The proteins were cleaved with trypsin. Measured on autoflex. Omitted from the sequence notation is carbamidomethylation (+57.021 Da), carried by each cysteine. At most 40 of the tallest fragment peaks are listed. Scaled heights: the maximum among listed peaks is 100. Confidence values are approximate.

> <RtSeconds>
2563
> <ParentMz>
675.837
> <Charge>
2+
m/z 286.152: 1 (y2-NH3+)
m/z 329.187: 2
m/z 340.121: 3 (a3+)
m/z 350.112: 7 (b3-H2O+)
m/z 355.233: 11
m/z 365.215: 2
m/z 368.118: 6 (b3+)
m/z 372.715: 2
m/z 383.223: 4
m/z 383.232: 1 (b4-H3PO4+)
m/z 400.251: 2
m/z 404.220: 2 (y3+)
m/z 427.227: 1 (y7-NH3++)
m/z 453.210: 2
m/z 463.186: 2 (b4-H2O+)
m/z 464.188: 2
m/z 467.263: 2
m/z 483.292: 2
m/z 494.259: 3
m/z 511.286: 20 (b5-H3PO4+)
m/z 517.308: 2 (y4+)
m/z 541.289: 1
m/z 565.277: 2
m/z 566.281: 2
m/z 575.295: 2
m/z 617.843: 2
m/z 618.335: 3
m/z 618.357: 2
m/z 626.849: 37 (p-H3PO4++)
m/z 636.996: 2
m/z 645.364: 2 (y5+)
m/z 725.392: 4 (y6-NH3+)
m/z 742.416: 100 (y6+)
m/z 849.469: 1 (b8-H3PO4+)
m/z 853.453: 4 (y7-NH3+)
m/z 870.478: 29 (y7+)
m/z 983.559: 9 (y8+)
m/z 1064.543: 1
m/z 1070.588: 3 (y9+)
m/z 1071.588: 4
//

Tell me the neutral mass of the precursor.
By the relation M = (m/z − 1.00728) × 2, M is 1349.659 Da.

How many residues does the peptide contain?
Length: 11 residues.

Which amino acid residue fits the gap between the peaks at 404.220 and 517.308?
A gap of 113.088 fits leucine or isoleucine (L/I), residue mass 113.084.

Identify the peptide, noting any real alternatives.
S[Phospho]LSLQPQLTQR
ID confidence: 98%
Alternative assignments: none

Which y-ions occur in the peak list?
y3, y4, y5, y6, y7, y8 and y9.

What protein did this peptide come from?
Thromboxane A2 receptor (TBXA2R, P21731), residues 329 to 339.

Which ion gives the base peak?
m/z 742.416 = y6+; the last 6 residues (PQLTQR), charge 1+.